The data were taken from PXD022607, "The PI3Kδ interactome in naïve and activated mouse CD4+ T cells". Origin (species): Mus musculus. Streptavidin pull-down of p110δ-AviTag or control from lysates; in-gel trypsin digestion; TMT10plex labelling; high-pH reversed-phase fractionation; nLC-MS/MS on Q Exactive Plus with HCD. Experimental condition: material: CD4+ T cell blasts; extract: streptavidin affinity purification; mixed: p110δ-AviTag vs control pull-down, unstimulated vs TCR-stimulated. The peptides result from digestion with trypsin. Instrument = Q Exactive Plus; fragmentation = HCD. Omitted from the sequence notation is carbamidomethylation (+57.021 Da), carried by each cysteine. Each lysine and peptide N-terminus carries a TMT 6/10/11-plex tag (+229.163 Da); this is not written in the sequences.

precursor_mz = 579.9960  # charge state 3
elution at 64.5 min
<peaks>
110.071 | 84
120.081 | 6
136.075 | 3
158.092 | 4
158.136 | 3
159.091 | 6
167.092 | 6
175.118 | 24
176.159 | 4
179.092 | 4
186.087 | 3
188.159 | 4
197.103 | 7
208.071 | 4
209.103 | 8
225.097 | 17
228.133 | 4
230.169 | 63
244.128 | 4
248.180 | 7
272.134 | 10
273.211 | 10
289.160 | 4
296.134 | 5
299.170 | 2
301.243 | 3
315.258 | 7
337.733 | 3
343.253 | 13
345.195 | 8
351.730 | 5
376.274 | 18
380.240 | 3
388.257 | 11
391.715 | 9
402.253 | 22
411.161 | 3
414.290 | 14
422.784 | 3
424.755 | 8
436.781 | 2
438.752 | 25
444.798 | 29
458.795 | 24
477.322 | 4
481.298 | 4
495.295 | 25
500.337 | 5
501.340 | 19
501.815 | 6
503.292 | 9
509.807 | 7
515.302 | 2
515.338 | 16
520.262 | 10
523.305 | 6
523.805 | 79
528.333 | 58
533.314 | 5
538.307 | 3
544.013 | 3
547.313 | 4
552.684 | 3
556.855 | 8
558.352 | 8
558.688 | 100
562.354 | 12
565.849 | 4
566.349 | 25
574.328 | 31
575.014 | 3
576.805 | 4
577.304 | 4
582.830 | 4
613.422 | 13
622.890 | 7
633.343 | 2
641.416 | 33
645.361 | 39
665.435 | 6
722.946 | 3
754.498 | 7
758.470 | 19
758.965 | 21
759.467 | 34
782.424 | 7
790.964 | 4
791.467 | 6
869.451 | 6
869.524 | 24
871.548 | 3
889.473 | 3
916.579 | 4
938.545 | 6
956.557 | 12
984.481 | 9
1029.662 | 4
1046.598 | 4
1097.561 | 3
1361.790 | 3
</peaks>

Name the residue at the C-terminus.
Arginine (R).

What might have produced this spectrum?
IANILDSHAATLNR
Conf.: secure
Other candidates: none in contention

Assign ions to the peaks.
110.071 = imm(H), 158.092 = y(1)-NH3, 175.118 = y(1), 230.169 = cleaved tag, 244.128 = AAT internal, 272.134 = y(2)-NH3, 289.160 = y(2), 296.134 = SHA internal, 299.170 = ANI internal, 315.258 = a(1), 343.253 = b(1), 391.715 = y(7)²⁺, 411.161 = DSHA internal, 414.290 = b(2), 500.337 = a(3), 503.292 = y(4), 528.333 = b(3), 538.307 = b(8)-H2O²⁺, 547.313 = b(8)²⁺, 574.328 = y(5), 582.830 = b(9)²⁺, 613.422 = a(4), 641.416 = b(4), 645.361 = y(6), 754.498 = b(5), 782.424 = y(7), 869.451 = y(8), 869.524 = b(6), 938.545 = b(7)-H2O, 956.557 = b(7), 984.481 = y(9), 1097.561 = y(10)

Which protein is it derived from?
Acetyl-CoA carboxylase 1 (Acaca, Q5SWU9), residues 940 to 953.

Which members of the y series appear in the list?
y1, y2, y4, y5, y6, y7, y8, y9 and y10.